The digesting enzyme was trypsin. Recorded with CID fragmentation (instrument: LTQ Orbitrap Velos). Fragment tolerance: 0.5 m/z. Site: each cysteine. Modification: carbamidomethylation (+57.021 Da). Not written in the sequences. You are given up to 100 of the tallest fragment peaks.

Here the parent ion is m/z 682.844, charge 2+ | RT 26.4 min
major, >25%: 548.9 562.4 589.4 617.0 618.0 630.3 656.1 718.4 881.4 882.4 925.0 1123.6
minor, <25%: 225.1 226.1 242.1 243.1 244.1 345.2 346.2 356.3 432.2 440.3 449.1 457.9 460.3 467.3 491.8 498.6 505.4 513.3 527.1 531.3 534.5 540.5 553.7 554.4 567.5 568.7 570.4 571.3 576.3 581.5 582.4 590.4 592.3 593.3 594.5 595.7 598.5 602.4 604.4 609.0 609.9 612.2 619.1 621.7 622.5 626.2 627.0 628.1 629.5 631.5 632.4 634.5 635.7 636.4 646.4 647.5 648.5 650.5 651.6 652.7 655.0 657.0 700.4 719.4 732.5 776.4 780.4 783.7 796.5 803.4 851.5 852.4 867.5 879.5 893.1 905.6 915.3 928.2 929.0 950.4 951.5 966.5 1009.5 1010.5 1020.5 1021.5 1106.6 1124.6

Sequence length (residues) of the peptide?
Residues: 11.

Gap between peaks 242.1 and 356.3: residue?
The gap equals 114.2 and corresponds to asparagine (N), which has a residue mass of 114.0.

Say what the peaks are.
345.2  y3 +VAR
460.3  y4 +D
589.4  y5 +E
718.4  y6 +E
881.4  y7 +Y
1009.5  y8 +K
505.4  y8^2
1123.6  y9 +N
562.4  y9^2
242.1  b2 +IQ
356.3  b3 +N
647.5  b5 +KY
776.4  b6 +E
905.6  b7 +E
1020.5  b8 +D
700.4  y6-H2O
1106.6  y9-NH3
225.1  b2-NH3
467.3  b4-NH3
629.5  b5-H2O
630.3  b5-NH3
590.4  y5 13C
631.5  b5-NH3 13C
648.5  b5 13C
719.4  y6 13C
882.4  y7 13C
1010.5  y8 13C
1021.5  b8 13C
1124.6  y9 13C

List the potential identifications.
IQNKYEEDVAR [99%]

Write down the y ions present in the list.
y3, y4, y5, y6, y7, y8 and y9.

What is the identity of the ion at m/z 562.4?
The peak at m/z 562.4 is the ion y9^2, which here means the last 9 residues (NKYEEDVAR), charge 2+.

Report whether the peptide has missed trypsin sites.
The missed-cleavage count is 1, with no cut after K4.